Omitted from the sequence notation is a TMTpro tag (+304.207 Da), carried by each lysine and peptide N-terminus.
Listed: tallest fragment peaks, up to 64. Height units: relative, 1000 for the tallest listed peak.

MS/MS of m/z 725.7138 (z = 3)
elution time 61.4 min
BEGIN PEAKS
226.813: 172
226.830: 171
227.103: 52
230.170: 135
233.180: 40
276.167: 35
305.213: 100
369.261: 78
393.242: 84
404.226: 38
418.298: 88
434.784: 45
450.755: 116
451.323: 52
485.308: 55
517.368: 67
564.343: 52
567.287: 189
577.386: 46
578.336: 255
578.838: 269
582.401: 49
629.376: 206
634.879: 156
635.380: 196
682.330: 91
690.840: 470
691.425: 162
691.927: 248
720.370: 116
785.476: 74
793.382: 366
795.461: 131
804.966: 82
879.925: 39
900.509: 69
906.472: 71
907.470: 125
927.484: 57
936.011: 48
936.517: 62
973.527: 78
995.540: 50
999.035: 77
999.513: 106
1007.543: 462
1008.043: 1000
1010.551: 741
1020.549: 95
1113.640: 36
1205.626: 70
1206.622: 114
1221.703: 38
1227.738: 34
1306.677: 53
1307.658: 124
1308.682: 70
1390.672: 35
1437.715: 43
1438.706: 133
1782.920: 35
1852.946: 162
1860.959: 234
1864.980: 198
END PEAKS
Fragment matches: 629.376 = y5; 785.476 = y6 +R; 393.242 = y6 2+; 900.509 = y7 +D; 450.755 = y7 2+; 690.840 = y12 2+; 418.298 = b1 +L; 517.368 = b2 +V; 795.461 = b4 +YD; 927.484 = b14 2+; 682.330 = y12-NH3 2+; 305.213 = tag ion
Interpretation: LVYDHGGNDDRPPLFR, probability 90%
Mods: only the fixed ones
Molecular formula: C91[13C]7H148N26[15N]2O28
Calculated mass: 2174.1193 Da
Precursor error: +0.1 ppm
Bonds covered: 7 of 15
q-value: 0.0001
Observed mass: 2174.120 Da
Order not fixed by the main ion series: Y3-D4, H5-D9, P12-L14, F15-R16
Further peaks fit a co-eluting peptide: KMTGEILPEYQTR (3+), giving 276.167 = y2; 404.226 = y3; 567.287 = y4; 793.382 = y6; 906.472 = y7

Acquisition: The sample was obtained from Bdellovibrio bacteriovorus HD100. Proteins were subjected to digestion with trypsin. The spectra were recorded on Orbitrap Fusion Lumos.